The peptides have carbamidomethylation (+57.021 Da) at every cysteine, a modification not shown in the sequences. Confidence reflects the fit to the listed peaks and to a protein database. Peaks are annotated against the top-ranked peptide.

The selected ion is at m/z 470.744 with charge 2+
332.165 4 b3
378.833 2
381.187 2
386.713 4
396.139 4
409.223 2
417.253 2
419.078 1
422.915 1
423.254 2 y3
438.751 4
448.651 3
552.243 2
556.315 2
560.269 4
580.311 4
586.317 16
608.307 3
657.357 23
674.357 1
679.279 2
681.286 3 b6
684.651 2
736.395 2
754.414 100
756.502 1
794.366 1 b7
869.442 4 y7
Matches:
#1 AM(+15.99)IDAYLK, 35%
#2 Q(+0.98)GDIHELK, 30%

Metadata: Taxon: Arabidopsis thaliana. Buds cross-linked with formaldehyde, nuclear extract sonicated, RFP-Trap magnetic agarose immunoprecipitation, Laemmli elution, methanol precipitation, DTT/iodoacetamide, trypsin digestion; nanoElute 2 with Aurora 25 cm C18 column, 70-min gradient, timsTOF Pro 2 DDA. Sample conditions: material: flower buds; genotype: pPCNA1-PCNA1-TagRFP expressing; treatment: pull-down with RFP-Trap; extract: formaldehyde cross-linked RFP-Trap immunoprecipitate. Digest: trypsin. The measurements were made on timsTOF Pro 2.